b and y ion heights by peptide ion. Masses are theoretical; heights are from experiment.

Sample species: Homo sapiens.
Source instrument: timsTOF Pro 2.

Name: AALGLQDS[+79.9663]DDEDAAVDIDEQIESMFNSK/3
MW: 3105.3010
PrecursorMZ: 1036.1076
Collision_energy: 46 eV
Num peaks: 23
143.081 93 b2+
147.113 100 y1+
348.188 85 y3+
426.271 48 b5+
478.231 92 y8++
495.256 92 y4+
554.330 51 b6+
626.297 42 y5+
669.357 65 b7+
713.329 90 y6+
836.355 13 b8+
842.371 38 y7+
951.382 87 b9+
955.455 70 y8+
956.436 96 y17++
1066.409 54 b10+
1083.514 59 y9+
1212.557 28 y10+
1310.478 34 b12+
1327.583 13 y11+
1440.667 41 y12+
1452.553 83 b14+
1555.694 32 y13+

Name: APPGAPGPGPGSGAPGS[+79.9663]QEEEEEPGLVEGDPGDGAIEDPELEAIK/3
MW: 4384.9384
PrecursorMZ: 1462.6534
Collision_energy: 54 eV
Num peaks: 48
147.113 100 y1+
169.097 42 b2+
260.197 27 y2+
323.171 22 b4+
331.234 21 y3+
394.208 29 b5+
460.277 41 y4+
491.261 17 b6+
548.283 19 b7+
573.361 34 y5+
645.336 7 b8+
702.357 38 b9+
702.403 9 y6+
728.862 22 y14++
777.388 45 y15++
799.410 9 b10+
799.456 56 y7+
834.902 13 y16++
856.431 21 b11+
863.413 30 y17++
914.483 22 y8+
927.934 15 y18++
943.463 15 b12+
1000.485 20 b13+
1034.010 25 y20++
1043.526 32 y9+
1071.522 45 b14+
1111.047 37 y22++
1156.610 30 y10+
1168.575 23 b15+
1225.596 16 b16+
1227.647 12 y11+
1284.668 17 y12+
1304.611 9 y25++
1392.594 14 b17+
1399.695 21 y13+
1456.717 20 y14+
1520.653 7 b18+
1553.769 79 y15+
1649.696 8 b19+
1668.796 10 y16+
1725.818 15 y17+
1778.738 15 b20+
1794.275 20 y35++
1854.860 12 y18+
1907.781 17 b21+
1948.349 21 y39++
1953.929 17 y19+

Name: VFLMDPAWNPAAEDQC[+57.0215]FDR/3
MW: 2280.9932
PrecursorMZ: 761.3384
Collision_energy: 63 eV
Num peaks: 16
247.144 36 b2+
290.146 78 y2+
437.214 72 y3+
597.245 65 y4+
604.754 40 y10++
606.296 44 b5+
725.304 100 y5+
774.385 37 b7+
840.331 34 y6+
969.373 61 y7+
1040.410 9 y8+
1074.508 26 b9+
1111.447 37 y9+
1171.560 23 b10+
1208.500 39 y10+
1322.543 32 y11+

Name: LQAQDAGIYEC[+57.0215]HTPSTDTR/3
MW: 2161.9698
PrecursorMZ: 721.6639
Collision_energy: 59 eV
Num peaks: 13
242.150 73 b2+
276.167 70 y2+
676.326 25 y6+
683.788 65 y11++
744.333 9 b13++
777.374 58 y7+
797.415 56 b8+
861.873 50 y15++
914.433 20 y8+
960.479 42 b9+
961.421 100 y17++
1074.463 24 y9+
1366.569 17 y11+

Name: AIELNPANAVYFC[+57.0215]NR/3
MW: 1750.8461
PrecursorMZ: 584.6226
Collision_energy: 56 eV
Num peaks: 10
185.128 89 b2+
289.162 91 y2+
314.171 100 b3+
449.193 92 y3+
541.298 43 b5+
596.261 75 y4+
759.324 62 y5+
858.393 85 y6+
929.430 96 y7+
1043.473 25 y8+

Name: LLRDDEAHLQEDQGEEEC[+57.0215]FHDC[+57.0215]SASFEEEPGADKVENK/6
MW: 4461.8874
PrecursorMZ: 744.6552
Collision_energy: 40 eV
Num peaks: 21
131.081 31 y2++
147.113 63 y1+
245.137 18 y4++
261.156 13 y2+
475.738 29 b8++
489.267 14 y4+
498.303 22 b4+
532.280 33 b9++
596.309 13 b10++
613.330 16 b5+
617.362 12 y5+
660.831 20 b11++
718.344 17 b12++
732.389 8 y6+
742.373 30 b6+
813.410 100 b7+
860.447 18 y8+
950.469 10 b8+
957.500 19 y9+
1063.553 11 b9+
1435.681 13 b12+

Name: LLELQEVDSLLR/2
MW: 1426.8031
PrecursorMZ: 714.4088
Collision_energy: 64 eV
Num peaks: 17
175.119 8 y1+
227.175 35 b2+
288.203 20 y2+
356.218 28 b3+
401.287 10 y3+
469.302 8 b4+
488.319 100 y4+
597.361 3 b5+
603.346 53 y5+
702.414 43 y6+
726.403 12 b6+
831.457 74 y7+
959.516 26 y8+
1027.531 3 b9+
1072.600 33 y9+
1201.642 37 y10+
1314.726 6 y11+